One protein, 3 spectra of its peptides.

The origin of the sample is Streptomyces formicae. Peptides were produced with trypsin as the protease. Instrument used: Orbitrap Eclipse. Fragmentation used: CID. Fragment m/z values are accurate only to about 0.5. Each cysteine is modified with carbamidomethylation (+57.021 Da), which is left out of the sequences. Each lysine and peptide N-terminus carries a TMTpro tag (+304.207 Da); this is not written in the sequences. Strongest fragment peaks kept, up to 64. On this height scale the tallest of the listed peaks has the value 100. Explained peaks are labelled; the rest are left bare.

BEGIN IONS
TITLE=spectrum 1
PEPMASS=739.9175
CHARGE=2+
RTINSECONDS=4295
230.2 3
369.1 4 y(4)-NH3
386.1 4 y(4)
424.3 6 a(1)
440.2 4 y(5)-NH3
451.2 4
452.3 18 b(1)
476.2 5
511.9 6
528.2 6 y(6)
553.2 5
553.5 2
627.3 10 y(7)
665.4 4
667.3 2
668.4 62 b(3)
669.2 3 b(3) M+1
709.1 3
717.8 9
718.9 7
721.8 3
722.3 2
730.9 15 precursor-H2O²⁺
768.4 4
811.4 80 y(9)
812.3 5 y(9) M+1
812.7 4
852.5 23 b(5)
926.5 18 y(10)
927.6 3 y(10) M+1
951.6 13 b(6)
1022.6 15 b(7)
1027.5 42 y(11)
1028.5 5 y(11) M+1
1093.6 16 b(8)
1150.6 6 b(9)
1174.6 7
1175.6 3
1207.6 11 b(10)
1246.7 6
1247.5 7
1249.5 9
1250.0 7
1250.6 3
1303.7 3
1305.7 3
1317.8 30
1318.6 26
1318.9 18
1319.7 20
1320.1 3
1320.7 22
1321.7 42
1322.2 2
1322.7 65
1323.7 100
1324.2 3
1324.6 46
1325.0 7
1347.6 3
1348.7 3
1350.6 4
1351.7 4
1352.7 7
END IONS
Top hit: FTDAIVAAGGPR
Confidence: very strong
Next best: n/a

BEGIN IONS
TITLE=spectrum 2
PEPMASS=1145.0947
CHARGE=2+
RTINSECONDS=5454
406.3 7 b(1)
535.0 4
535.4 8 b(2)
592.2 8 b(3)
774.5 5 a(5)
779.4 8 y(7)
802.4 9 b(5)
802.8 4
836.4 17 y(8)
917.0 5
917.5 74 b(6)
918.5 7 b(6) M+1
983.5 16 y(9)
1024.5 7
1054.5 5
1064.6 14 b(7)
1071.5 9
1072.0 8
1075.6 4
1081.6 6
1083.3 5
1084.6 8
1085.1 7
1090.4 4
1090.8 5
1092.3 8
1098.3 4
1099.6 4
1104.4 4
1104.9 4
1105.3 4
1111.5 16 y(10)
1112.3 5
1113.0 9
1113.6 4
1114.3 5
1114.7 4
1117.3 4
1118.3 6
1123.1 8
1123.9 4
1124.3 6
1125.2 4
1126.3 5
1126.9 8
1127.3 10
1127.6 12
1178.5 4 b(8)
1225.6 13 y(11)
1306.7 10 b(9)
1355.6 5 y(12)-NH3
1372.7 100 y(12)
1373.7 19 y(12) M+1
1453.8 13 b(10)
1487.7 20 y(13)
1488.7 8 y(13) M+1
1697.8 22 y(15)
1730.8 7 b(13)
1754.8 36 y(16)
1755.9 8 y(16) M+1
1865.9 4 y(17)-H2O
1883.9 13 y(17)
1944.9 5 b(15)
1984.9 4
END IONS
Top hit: TEGPLDFNQFGGYTLVAR
Confidence: very strong
Next best: n/a

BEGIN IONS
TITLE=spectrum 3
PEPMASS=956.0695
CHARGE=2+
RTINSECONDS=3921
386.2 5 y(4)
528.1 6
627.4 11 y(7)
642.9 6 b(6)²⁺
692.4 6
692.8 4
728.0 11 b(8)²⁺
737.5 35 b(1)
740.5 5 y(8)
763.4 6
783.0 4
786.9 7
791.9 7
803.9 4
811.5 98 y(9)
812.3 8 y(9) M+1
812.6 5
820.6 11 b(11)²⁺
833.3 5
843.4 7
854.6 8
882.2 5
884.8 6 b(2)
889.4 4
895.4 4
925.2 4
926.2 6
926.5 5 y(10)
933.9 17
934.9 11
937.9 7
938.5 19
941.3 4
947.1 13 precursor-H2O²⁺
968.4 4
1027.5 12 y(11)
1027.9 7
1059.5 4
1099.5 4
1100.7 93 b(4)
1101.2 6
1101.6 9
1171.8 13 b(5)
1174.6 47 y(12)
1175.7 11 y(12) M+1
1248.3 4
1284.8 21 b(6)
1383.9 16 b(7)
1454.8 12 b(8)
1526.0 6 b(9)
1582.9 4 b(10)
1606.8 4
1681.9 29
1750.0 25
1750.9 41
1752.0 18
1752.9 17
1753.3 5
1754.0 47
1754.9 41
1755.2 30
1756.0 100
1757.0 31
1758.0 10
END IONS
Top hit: KFTDAIVAAGGPR
Confidence: very strong
Next best: n/a

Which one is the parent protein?
Putative large secreted protein (KY5_1825, A0A291Q5T2).

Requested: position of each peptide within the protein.
TEGPLDFNQFGGYTLVAR (268-285), KFTDAIVAAGGPR (369-381), FTDAIVAAGGPR (370-381).

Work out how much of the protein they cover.
31 out of 612 residues (5%).